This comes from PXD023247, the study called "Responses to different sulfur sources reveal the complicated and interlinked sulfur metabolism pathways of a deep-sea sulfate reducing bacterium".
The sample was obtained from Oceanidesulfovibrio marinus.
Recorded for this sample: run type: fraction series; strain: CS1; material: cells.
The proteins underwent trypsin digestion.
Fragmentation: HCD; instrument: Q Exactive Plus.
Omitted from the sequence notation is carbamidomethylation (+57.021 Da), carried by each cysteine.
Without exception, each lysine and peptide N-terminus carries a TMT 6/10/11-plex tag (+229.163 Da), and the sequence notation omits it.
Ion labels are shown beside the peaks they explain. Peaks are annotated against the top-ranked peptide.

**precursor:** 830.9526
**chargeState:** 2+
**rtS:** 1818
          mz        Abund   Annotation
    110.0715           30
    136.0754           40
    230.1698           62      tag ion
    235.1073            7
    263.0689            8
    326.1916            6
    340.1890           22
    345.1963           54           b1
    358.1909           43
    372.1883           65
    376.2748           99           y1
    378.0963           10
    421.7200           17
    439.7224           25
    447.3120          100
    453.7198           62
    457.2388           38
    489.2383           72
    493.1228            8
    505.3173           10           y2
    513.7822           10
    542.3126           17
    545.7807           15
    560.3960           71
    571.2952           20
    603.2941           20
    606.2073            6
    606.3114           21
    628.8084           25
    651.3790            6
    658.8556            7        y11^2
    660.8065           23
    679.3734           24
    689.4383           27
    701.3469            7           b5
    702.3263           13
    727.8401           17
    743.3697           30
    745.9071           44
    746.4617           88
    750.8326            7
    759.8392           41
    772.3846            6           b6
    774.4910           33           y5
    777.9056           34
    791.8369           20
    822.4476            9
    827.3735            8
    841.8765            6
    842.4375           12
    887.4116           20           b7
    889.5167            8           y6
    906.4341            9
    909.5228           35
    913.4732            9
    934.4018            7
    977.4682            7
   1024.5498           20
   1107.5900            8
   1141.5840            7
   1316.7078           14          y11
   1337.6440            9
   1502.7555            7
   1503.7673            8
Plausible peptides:
- DPGAMAN[Deamidated]GVIEK (confidence 99%)
Modified residues: deamidation on N7
Molecular formula: C66[13C]8H123N15[15N]2O23S
Theoretical neutral mass: 1659.8908 Da
Error: -0.1 ppm
Matched intensity: 20%
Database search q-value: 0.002
Precursor neutral mass: 1659.891 Da